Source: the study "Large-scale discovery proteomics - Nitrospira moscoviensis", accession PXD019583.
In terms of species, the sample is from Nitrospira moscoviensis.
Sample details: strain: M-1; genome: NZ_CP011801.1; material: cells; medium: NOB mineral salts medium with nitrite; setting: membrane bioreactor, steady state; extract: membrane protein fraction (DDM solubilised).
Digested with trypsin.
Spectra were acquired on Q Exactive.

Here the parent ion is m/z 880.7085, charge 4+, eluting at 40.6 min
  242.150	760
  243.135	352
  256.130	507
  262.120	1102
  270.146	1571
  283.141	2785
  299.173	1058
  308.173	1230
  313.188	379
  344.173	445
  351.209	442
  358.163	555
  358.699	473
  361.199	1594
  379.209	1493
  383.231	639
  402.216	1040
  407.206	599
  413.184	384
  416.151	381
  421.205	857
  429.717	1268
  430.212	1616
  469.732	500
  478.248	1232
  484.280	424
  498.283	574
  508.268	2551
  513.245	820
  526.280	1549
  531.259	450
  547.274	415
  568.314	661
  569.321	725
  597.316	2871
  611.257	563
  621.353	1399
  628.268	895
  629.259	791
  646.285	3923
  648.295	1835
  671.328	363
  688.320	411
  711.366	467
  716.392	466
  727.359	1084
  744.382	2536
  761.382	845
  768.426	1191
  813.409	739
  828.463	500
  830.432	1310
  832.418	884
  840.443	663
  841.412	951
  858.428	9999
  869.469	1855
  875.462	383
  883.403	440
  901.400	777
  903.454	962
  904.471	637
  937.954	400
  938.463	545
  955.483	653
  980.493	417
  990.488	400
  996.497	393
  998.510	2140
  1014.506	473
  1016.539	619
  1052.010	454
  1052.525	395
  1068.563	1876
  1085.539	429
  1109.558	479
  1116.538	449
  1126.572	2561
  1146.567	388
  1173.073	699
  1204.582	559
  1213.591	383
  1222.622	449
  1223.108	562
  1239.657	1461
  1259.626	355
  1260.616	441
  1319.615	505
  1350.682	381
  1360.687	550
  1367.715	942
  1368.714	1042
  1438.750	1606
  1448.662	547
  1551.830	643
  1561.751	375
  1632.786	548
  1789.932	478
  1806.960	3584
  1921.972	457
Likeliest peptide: GLHAFAFNPIPANFTDPGTIAQLQETFIFWR
Confidence: 99%
Modifications: none | Molecular formula: C168H239N41O43 | Theoretical neutral mass: 3518.7775 Da | Precursor error: +7.8 ppm | Share of listed intensity explained: 67% | Backbone bonds with an ion: 21 of 30 | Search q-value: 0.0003 | Species: Nitrospira moscoviensis | Observed mass: 3518.805 Da
Assigned peaks:
- 361.199: y2+
- 508.268: y3+
- 621.353: y4+
- 768.426: y5+
- 869.469: y6+
- 998.510: y7+
- 1126.572: y8+
- 1239.657: y9+
- 1367.715: y10+
- 1438.750: y11+
- 1551.830: y12+
- 1806.960: y15+
- 1921.972: y16+
- 308.173: b3+
- 379.209: b4+
- 526.280: b5+
- 597.316: b6+
- 744.382: b7+
- 858.428: b8+
- 429.717: b8++
- 955.483: b9+
- 478.248: b9++
- 1068.563: b10+
- 344.173: y2-NH3+
- 980.493: y7-H2O+
- 1222.622: y9-NH3+
- 711.366: y11-NH3++
- 1789.932: y15-NH3+
- 421.205: b8-NH3++
- 938.463: b9-NH3+
- 469.732: b9-NH3++
- 498.283: a5+
- 569.321: a6+
- 716.392: a7+
- 830.432: a8+
- 242.150: internal QL
- 256.130: internal PGT
- 262.120: internal FN
- 283.141: internal PAN
- 313.188: internal IAQ
- 430.212: internal AFNP
- 531.259: internal PANFT
- 568.314: internal PGTIAQ
- 646.285: internal PANFTD
- 1368.714: y10+ 13C